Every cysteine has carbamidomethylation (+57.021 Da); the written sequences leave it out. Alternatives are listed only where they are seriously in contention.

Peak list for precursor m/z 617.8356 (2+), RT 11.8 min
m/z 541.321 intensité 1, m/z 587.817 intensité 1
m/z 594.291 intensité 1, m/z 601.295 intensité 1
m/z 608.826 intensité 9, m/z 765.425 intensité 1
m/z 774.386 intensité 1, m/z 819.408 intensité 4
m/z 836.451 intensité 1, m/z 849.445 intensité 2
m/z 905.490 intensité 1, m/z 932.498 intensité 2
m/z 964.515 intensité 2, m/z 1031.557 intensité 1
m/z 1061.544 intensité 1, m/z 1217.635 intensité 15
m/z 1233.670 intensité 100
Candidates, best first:
1. RNQAVSYIQR | 90%
Calculated monoisotopic mass: 1233.6578 Da; Precursor error: -0.9 ppm; Intensity explained: 14%; Backbone bonds with an ion: 5 of 9; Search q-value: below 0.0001; Stretches of unproven order: R1-N2, V5-Y7, Q9-R10
Assigned peaks:
608.83 parent-H2O(2+)
765.43 y6
819.41 b7
836.45 y7
932.50 b8
964.52 y8
1061.54 y9-NH3

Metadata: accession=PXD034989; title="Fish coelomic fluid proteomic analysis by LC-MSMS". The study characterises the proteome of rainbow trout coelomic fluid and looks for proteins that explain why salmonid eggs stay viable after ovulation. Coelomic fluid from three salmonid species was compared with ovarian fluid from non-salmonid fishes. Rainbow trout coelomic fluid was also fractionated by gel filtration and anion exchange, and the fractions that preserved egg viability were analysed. Protease: trypsin. The data come from timsTOF Pro.